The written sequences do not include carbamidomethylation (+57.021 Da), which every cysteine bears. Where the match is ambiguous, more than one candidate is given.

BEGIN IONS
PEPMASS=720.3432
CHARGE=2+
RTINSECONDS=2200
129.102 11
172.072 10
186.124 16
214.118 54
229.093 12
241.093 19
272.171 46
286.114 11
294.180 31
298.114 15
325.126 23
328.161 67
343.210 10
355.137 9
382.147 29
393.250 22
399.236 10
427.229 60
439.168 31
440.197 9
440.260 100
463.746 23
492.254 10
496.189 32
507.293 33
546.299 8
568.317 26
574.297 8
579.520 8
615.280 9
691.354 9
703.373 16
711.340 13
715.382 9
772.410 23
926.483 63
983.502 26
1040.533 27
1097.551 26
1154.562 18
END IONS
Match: GGGGGGGGGPGGFQPAPR (very strong)
PTMs: none; Elemental formula: C60H90N22O20; Theoretical neutral mass: 1438.6702 Da; Error: +1.2 ppm; Cleavages seen: 13 of 17; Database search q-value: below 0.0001; Species: Mus musculus; Neutral mass: 1438.672 Da; Residues the ladder does not order: P10-G11, P17-R18
Identified fragments: y(4) at 440.260; y(9) at 926.483; y(2) at 272.171; b(9)-H2O at 496.189; b(8)-H2O at 439.168; b(7)-H2O at 382.147; y(11) at 1040.533; y(10) at 983.502; y(5) at 568.317; y(12) at 1097.551; y(7) at 772.410; b(6)-H2O at 325.126; y(9)++ at 463.746; y(13) at 1154.562; prec-H2O++ at 711.340; b(4) at 229.093; b(5) at 286.114; y(3) at 343.210; y(10)++ at 492.254; b(3) at 172.072; y(6) at 715.382

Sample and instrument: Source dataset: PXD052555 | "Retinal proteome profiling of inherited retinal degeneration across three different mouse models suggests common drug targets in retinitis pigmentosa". Taxon: Mus musculus. Frozen retinas ground in liquid nitrogen, lysed in SDC buffer, reduced with TCEP, alkylated with chloroacetamide, digested with Lys-C and trypsin, desalted on C18; label-free DDA LC-MS/MS on Q Exactive, MaxQuant/MaxLFQ quantification. The sample: material: retina; genotype: wild type; health: healthy; time: postnatal day 38; setting: dark rearing to postnatal day 28, then cyclic light rearing for 9 days; sex: male. The enzyme used for digestion was trypsin. How were the spectra acquired? On Q Exactive, using HCD.